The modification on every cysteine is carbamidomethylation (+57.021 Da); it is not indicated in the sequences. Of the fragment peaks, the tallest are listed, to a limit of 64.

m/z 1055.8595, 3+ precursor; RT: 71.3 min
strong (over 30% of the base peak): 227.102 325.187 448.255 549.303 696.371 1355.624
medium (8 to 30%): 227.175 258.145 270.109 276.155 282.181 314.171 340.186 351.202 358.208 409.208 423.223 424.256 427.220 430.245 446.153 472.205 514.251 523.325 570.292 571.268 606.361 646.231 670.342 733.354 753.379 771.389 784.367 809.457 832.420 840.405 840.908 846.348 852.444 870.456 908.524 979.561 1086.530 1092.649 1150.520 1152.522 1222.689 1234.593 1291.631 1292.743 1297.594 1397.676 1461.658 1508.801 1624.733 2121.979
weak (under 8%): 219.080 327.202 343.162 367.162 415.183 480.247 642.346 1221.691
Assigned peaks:
y4: 448.255
y5: 549.303
y6: 696.371
b7: 670.342
y9: 979.561
b6: 571.268
y7: 809.457
y8: 908.524
b8-H2O: 753.379
b9-H2O: 852.444
b8: 771.389
b13-H2O: 1297.594
y14: 1508.801
b11: 1086.530
b5: 514.251
b9: 870.456
internal GVT: 258.145
y3: 351.202
y10: 1092.649
y4-H2O: 430.245
y11 M+1: 1222.689
internal AEI: 314.171
internal TDND: 446.153
internal DAGV: 343.162
internal VEDA: 415.183
a7: 642.346
y11: 1221.691
Likeliest peptide: VVEDAGVTVTDNDAEAASEAEIAVLFTPFGK
Match confidence: 99%
Elemental formula: C139H217N33O51
Monoisotopic mass: 3164.5401 Da
Precursor error: +5.2 ppm
Matched intensity: 48%
Bond coverage: 16 of 30
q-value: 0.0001
From protein: 5,10-methenyltetrahydromethanopterin hydrogenase (HA285_01090, A0A7J4MUD6)
Protein's organism: Methanothermobacter thermautotrophicus

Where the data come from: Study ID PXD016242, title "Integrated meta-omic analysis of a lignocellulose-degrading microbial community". Sample conditions: organism: SEM1b microbial consortium (Ruminiclostridium thermocellum, Coprothermobacter proteolyticus, Methanothermobacter thermautotrophicus and others); material: cells from culture; medium: spruce cellulose medium; time: 23 h. Proteins were subjected to digestion with trypsin. Tandem mass spectra were obtained on Q Exactive by means of HCD fragmentation.